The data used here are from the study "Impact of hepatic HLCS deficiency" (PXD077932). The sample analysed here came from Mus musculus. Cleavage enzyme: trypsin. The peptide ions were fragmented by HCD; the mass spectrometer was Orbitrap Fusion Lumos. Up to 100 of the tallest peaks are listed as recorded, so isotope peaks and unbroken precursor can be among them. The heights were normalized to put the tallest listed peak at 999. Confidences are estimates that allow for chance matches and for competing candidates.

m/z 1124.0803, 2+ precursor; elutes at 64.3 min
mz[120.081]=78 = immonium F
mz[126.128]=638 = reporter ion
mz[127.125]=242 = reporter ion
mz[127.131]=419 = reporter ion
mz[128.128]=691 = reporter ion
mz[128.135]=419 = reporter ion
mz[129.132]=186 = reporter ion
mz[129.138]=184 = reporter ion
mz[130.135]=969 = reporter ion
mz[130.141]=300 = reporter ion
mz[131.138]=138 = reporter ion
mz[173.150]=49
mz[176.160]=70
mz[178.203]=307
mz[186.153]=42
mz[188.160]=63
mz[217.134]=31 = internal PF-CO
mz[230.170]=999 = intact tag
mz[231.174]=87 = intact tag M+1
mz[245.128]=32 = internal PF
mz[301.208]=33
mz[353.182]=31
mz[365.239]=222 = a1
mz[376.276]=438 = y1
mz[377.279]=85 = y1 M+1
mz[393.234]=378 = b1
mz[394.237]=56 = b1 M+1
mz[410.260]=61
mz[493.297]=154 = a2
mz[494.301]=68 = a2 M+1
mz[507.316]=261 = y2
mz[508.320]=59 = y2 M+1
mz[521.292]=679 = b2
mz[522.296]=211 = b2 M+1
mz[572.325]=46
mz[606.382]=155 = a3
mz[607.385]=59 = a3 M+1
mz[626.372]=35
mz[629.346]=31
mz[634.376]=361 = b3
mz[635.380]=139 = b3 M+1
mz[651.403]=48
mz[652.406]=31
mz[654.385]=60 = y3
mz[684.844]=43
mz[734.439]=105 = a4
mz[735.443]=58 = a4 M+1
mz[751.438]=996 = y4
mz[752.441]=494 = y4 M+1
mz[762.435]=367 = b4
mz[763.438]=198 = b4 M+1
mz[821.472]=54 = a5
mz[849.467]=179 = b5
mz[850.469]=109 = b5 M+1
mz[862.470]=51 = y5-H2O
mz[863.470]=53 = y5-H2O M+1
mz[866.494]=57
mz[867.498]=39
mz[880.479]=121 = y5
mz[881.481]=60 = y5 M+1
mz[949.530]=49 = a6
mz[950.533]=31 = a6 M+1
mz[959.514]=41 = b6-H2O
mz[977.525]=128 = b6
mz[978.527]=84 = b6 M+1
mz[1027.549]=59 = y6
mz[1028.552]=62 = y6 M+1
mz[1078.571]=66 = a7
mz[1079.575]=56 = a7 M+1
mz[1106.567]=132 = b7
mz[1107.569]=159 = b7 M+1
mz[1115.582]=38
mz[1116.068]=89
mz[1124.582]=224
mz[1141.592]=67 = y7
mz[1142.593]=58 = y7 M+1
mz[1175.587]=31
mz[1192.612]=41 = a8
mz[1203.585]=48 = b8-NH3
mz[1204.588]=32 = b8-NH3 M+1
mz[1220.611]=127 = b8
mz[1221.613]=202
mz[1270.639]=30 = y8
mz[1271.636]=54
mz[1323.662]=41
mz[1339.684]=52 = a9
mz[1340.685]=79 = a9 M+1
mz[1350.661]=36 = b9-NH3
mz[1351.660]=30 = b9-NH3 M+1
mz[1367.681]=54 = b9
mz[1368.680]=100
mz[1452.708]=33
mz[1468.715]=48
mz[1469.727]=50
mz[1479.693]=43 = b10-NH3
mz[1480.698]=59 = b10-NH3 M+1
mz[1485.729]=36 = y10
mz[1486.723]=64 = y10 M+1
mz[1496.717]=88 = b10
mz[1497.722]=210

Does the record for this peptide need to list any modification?
Yes, this peptide has a TMT 6/10/11-plex tag on the N-terminus and a TMT 6/10/11-plex tag on K14.

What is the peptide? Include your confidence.
[+229.1629]-YQLQSQENFEPFMK[+229.1629] (prob. 99%)